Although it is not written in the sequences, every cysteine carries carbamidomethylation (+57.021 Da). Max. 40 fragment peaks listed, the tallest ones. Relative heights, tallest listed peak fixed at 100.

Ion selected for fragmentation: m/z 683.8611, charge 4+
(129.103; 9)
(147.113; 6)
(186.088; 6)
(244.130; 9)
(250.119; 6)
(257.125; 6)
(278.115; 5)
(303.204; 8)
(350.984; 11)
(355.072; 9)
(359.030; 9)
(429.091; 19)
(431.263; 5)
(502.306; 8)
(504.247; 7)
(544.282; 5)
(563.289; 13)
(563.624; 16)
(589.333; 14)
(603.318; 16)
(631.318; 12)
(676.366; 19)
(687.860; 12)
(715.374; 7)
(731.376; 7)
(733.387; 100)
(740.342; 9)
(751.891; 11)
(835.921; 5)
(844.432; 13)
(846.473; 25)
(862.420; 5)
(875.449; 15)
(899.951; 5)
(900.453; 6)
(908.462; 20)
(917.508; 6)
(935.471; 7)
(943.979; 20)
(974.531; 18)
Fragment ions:
| m/z | ion |
|---|---|
| 147.113 | y1 +K |
| 303.204 | y3 +GV |
| 431.263 | y4 +Q |
| 589.333 | y6 +SA |
| 676.366 | y7 +S |
| 733.387 | y8 +G |
| 846.473 | y9 +L |
| 917.508 | y10 +A |
| 974.531 | y11 +G |
| 244.130 | b2 +KD |
| 504.247 | b4 +PY |
| 603.318 | b5 +V |
| 731.376 | b6 +Q |
| 862.420 | b7 +M |
| 631.318 | b11²⁺ |
| 687.860 | b12²⁺ +L |
| 751.891 | b13²⁺ +Q |
| 544.282 | b14³⁺ +Q |
| 844.432 | b15²⁺ +G |
| 563.289 | b15³⁺ |
| 908.462 | b17²⁺ +AG |
| 943.979 | b18²⁺ +A |
| 715.374 | b21³⁺ +LGS |
| 129.103 | y1-H2O |
| 835.921 | b15-NH3²⁺ |
| 899.951 | b17-NH3²⁺ |
| 935.471 | b18-NH3²⁺ |
| 186.088 | internal-QG |
| 257.125 | internal-QQ |
| 563.624 | b15³⁺ M+1 |
| 900.453 | b17-NH3²⁺ M+1 |
Ranked matches:
  KDPYVQMDKGVLQQGAGALGSSAQGVK, 99%
PTMs: none | Formula: C117H194N34O39S | Precursor error: +6.9 ppm | Share of listed intensity explained: 82% | Cleavages seen: 19 of 26 | Taxon: Homo sapiens

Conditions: The specimen is from Homo sapiens. Enzyme used for proteolysis: trypsin. The peptide ions were fragmented by HCD.